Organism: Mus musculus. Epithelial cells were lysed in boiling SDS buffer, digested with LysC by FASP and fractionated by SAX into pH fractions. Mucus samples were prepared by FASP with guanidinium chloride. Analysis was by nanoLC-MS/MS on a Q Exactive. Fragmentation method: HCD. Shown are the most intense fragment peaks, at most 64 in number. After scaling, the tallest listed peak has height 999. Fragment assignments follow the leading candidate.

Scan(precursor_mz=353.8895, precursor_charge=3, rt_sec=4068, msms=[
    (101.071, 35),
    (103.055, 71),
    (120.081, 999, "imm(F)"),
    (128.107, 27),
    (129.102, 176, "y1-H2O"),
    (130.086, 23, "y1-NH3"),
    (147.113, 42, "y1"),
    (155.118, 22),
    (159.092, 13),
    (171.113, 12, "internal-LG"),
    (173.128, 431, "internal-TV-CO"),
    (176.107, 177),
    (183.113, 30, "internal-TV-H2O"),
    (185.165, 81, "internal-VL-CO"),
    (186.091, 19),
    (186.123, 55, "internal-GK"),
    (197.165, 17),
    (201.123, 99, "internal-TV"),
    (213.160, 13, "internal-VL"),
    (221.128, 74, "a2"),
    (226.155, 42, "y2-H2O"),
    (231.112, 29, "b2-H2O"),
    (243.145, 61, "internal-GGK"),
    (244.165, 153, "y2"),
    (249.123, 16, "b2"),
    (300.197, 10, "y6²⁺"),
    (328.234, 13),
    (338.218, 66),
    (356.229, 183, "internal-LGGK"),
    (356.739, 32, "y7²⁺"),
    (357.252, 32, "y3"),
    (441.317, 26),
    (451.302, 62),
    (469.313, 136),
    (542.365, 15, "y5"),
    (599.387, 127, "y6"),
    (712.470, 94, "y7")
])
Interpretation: FTVLGGKLPK
Certainty: 0.99
Close rivals: -
Modifications: none; Calculated monoisotopic mass: 1058.6488 Da; Mass error: -2.0 ppm; Explained intensity: 81%; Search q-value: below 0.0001; Protein: ATP-dependent zinc metalloprotease YME1L1 (Yme1l1, O88967); Neutral mass: 1058.647 Da; Residues the ladder does not order: F1-T2, G6-K7